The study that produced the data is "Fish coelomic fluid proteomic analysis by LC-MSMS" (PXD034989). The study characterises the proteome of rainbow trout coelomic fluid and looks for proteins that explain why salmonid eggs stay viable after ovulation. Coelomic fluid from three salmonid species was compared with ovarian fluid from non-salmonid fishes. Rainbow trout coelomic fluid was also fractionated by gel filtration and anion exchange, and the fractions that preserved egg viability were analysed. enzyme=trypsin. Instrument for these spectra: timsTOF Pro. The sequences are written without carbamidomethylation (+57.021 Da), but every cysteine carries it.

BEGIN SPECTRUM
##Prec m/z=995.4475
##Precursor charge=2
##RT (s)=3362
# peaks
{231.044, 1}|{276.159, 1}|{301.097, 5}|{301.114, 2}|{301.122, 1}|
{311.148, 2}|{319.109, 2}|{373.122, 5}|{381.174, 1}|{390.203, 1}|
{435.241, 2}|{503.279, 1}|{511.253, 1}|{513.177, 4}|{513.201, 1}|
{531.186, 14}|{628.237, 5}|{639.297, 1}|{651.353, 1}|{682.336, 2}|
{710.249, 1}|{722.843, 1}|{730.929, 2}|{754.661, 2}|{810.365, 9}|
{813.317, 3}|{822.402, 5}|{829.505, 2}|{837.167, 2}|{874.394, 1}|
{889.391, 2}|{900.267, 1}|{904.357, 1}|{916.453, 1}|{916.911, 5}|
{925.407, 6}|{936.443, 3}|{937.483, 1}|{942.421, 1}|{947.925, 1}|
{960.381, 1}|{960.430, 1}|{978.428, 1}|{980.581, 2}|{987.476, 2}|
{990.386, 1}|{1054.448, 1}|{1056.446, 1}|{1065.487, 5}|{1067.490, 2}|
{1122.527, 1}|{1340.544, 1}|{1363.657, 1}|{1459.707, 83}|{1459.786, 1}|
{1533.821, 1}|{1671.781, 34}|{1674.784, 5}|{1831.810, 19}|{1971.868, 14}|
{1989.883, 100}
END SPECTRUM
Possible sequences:
1) ASCPDPPSIENGDFINEK	99%
Molecular formula: C84H128N22O32S | Precursor mass error: +0.9 ppm | Share of listed intensity explained: 76% | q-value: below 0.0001 | Measured neutral mass: 1988.880 Da | Order not shown by the fragments: A1-S2, P4-D5, P7-I9, G12-D13, E17-K18
Peaks accounted for:
y2	276.159
b3-H2O	301.097
internal ENG	301.114
b3	319.109
y3	390.203
y4	503.279
b5-H2O	513.177
b5	531.186
b6	628.237
y7	822.402
b9	925.407
y8	936.443
b10	1054.448
y9	1065.487
b13	1340.544
y13	1459.707
y15	1671.781
y16	1831.810
precursor	1989.883